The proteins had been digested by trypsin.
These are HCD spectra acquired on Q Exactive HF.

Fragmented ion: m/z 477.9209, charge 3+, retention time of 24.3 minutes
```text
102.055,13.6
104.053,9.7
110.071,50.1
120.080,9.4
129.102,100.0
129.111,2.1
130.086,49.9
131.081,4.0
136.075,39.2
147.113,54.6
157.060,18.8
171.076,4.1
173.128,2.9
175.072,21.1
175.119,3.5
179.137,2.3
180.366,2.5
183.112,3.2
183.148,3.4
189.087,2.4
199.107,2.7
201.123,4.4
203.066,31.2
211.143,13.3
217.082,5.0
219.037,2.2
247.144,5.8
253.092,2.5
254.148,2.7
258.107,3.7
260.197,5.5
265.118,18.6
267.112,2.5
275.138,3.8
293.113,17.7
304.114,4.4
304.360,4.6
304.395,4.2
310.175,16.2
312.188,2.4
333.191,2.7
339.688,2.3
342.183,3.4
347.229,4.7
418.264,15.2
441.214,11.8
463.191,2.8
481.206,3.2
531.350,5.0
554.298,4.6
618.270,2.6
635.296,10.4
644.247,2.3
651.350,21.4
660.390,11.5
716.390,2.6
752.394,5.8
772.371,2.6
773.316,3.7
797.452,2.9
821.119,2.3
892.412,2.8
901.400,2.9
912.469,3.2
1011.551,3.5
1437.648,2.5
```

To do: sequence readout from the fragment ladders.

Charge 3+ and m/z 477.9209 put the neutral mass of the precursor at 1430.741 Da.

y-ion series, C-terminus onward, starting at 19.018 (water plus a proton):
y1 147.113: +128.095 = K
y2 260.197: +113.084 = L/I
y3 347.229: +87.032 = S
y4 418.264: +71.035 = A
y5 531.350: +113.086 = L/I
y6 660.390: +129.040 = E
y7 797.452: +137.062 = H
y8 912.469: +115.017 = D
y9 1011.551: +99.082 = V
Last y ion to MH+: 420.20 = unidentified residues

Here is the b series, read from the N-terminus and starting from a proton (1.007):
b? 635.296: +634.289 = unidentified residues
b? 772.371: +137.075 = H
b? 901.400: +129.029 = E

Sequence with mass gaps: <420.20>VDHELASLK. I and L are not distinguished.

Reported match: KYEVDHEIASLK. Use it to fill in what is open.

- KYE: calculated 420.201, observed 420.20
Total: 1430.741 Da calculated, 1430.741 Da from the precursor.

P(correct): 99%
Labelled peaks: immonium E (102.055), immonium H (110.071), y1-18 (129.102), y1-17 (130.086), immonium Y (136.075), y1 (147.113), y4-17(2+) (201.123), y2 (260.197), b2-17 (275.138), y3 (347.229), y4 (418.264), int(EVDH) (481.206), y5 (531.350), b5-17 (618.270), b5 (635.296), y6 (660.390), b6 (772.371), y7 (797.452), b7 (901.400), y8 (912.469), y9 (1011.551)